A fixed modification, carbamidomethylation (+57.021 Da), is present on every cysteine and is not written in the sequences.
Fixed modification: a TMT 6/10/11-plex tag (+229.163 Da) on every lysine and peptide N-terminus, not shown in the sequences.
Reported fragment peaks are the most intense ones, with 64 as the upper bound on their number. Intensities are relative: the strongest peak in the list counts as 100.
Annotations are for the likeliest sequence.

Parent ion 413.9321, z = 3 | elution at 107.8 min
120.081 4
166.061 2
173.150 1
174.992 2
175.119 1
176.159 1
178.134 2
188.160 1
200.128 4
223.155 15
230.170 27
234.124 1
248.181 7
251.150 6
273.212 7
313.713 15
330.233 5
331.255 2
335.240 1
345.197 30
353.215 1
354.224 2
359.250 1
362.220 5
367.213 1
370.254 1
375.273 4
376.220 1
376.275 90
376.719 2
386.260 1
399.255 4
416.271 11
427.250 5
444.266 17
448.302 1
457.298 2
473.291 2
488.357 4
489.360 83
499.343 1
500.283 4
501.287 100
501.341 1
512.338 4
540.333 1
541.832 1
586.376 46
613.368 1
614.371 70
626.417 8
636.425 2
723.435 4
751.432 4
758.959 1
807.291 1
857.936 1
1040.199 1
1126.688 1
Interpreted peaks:
376.275	y1 +K
489.360	y2 +L
626.417	y3 +H
313.713	y3²⁺
370.254	y4²⁺ +L
448.302	y6²⁺ +VG
345.197	b1 +D
444.266	b2 +V
501.287	b3 +G
614.371	b4 +L
751.432	b5 +H
376.220	b5²⁺
359.250	y1-NH3
367.213	b5-H2O²⁺
416.271	a2
473.291	a3
586.376	a4
723.435	a5
223.155	int(LH-CO)
251.150	int(LH)
230.170	whole tag
Top hit: DVGLHLK [95%] or DVGLHIK [5%]
Modified residues: only the fixed ones
Chemical formula: C51[13C]8H100N12[15N]2O14
Calculated monoisotopic mass: 1238.7753 Da
Error: -0.6 ppm
Share of listed intensity explained: 86%
Bonds covered: 6 of 6

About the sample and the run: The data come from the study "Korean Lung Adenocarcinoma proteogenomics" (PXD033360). The sample comes from Homo sapiens. Sample details: material: lung tissue; clinical group: never-smoker lung adenocarcinoma without EGFR or ALK alteration; extract: tryptic peptides, high-pH reversed-phase fraction, global proteome; fraction: 5. enzyme=trypsin. The fragmentation method was HCD, and the measurements were made on Q Exactive.